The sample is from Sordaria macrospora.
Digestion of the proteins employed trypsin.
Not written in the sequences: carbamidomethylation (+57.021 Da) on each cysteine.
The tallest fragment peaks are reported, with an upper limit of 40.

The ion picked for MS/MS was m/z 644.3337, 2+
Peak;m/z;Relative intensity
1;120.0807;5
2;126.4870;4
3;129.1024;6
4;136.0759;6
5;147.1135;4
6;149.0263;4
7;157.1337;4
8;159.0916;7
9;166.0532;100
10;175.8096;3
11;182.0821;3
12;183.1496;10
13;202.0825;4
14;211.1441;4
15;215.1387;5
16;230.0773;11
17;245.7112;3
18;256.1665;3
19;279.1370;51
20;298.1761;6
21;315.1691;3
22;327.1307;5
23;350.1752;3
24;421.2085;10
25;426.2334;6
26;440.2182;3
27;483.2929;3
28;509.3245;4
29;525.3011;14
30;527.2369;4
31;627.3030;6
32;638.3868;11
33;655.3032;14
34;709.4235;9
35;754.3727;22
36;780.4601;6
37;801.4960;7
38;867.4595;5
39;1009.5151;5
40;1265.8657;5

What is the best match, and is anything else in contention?
NDPLSGAVIAAIM[Oxidation], firm

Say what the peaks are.
166.0532 y1, 183.1496 PL-CO internal, 202.0825 a2, 211.1441 PL internal, 215.1387 y2-CH4SO, 230.0773 b2, 256.1665 IAA internal, 279.1370 y2, 298.1761 PLS internal, 327.1307 b3, 350.1752 y3, 421.2085 y4, 426.2334 PLSGA internal, 440.2182 b4, 525.3011 PLSGAV internal, 527.2369 b5, 655.3032 b7, 754.3727 b8, 867.4595 b9, 1009.5151 b11